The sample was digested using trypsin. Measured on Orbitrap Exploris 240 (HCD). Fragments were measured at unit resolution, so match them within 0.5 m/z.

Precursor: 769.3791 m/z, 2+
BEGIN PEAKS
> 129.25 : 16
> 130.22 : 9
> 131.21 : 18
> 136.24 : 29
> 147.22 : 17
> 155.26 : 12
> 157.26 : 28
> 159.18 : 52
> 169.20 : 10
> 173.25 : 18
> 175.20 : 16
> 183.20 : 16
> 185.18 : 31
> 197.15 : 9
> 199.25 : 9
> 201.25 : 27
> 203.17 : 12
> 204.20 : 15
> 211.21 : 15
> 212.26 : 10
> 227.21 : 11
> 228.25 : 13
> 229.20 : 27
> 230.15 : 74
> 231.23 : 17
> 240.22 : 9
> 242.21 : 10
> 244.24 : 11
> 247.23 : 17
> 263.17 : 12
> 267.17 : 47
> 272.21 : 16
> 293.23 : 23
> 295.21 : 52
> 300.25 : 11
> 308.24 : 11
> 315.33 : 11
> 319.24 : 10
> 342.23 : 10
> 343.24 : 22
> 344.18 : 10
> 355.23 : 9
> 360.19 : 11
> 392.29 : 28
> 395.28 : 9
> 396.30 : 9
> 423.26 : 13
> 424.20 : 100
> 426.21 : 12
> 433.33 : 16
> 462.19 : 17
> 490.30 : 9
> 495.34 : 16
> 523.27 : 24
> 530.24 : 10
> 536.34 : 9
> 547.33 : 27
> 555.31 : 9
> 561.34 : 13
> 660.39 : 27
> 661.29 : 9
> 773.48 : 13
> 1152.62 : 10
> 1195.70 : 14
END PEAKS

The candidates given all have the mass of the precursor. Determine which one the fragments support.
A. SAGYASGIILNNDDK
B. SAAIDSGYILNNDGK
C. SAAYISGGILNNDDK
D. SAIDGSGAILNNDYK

The answer is B, SAAIDSGYILNNDGK. The counts of b and y ions that match are 2 for A, 11 for B, 3 for C and 4 for D.

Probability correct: 0.99
Annotation: y1-H2O 129.25 | a2 131.21 | immonium Y 136.24 | y1 147.22 | b2 159.18 | y2 204.20 | b3 230.15 | a4 315.33 | y3 319.24 | b4 343.24 | y4 433.33 | y5 547.33 | y6 660.39 | y6+i 661.29 | y7 773.48 | y11 1195.70